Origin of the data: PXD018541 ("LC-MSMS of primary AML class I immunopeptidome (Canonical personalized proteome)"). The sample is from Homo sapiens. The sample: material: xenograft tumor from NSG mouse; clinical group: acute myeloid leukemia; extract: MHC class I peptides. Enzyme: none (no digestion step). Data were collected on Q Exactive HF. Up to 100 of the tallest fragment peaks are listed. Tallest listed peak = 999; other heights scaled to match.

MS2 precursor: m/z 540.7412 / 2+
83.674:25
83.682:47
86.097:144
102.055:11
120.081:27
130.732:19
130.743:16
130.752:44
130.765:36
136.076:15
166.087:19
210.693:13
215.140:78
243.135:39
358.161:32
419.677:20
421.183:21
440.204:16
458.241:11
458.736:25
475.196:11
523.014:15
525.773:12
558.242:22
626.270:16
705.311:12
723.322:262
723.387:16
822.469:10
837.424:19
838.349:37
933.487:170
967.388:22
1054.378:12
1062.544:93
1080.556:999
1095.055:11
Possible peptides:
1. IEDPGEHHF 99%
Precursor error: +0.6 ppm; Intensity explained: 33%; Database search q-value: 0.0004; Source protein: Galactocerebrosidase (GALC, P54803); Taxon: Homo sapiens; Measured neutral mass: 1079.468 Da
Peaks accounted for: y6 723.32, immonium L/I 86.10, a2 215.14, b2 243.14, y7 838.35, b3 358.16, immonium F 120.08, y8 967.39, int(PGEHH) 558.24, int(PGEH) 421.18, y7^2 419.68, y1 166.09, y3 440.20, y5 626.27, y6-H2O 705.31, y8-H2O^2 475.20, immonium E 102.06